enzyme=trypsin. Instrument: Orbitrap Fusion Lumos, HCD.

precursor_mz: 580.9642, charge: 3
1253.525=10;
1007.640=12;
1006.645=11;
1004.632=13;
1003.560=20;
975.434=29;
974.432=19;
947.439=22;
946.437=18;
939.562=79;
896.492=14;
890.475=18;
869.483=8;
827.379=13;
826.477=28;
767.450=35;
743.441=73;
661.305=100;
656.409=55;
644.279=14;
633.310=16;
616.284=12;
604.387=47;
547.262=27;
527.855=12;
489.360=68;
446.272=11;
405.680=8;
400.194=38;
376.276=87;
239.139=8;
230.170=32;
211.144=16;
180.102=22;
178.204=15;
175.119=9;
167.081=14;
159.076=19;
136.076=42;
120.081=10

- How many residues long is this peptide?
  12 residues in total.

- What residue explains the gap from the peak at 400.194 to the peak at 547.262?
  For a gap of 147.068, the match is phenylalanine (F), with residue mass 147.068.

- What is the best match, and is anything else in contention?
  RQDFNPSEYDLK[TMT6plex]
Confidence in the match: 99%

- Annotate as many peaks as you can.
  120.081 immonium F; 136.076 immonium Y; 230.170 intact tag; 376.276 y1; 400.194 b3; 489.360 y2; 547.262 b4; 604.387 y3; 633.310 a5; 644.279 b5-NH3; 661.305 b5; 767.450 y4; 827.379 b7-H2O; 896.492 y5; 946.437 a8; 947.439 a8 isotope; 974.432 b8

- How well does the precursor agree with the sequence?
  A theoretical m/z of 580.9633 puts the error at +1.5 ppm.

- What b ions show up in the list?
  b3, b4, b5 and b8.